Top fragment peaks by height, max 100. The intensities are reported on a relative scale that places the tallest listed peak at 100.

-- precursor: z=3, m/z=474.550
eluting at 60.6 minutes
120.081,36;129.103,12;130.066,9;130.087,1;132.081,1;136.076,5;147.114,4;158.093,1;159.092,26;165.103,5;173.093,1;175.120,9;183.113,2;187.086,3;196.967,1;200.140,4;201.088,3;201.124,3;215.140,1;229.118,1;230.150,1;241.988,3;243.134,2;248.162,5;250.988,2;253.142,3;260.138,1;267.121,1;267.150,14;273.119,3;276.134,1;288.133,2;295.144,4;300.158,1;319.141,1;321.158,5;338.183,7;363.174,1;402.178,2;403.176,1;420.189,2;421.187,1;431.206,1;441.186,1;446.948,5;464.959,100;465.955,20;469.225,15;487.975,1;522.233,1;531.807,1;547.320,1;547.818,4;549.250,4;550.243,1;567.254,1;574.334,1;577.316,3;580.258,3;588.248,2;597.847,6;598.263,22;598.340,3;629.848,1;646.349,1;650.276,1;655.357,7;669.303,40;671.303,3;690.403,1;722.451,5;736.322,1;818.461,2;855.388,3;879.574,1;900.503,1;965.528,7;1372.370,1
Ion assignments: immonium F 120.081, immonium Y 136.076, y(1)-NH3 158.093, immonium W 159.092, internal-AE-CO 173.093, y(1) 175.120, internal-AE 201.088, internal-TW-CO 260.138, a(2) 267.150, internal-GNT 273.119, internal-TW 288.133, b(2) 295.144, internal-FGN 319.141, y(2)-NH3 321.158, y(2) 338.183, internal-NTW 402.178, internal-FGNT 420.189, y(3) 469.225, b(5)-H2O 549.250, b(5) 567.254, y(4)-H2O 580.258, y(4) 598.263, y(5) 669.303, b(6)-NH3 736.322, y(6) 855.388
Top candidate: FFGNTWAEMYR
Confidence: 0.99
Next best: nothing close
Mods: none | Intensity explained: 45% | Bond coverage: 7 of 10 | From protein: Aldo-keto reductase family 7 member A3 (AKR7A3, O95154) | Protein positions: 223-233 | Measured neutral mass: 1420.628 Da

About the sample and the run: Biological source: Homo sapiens. Protein cleavage by trypsin. Frag. method: HCD.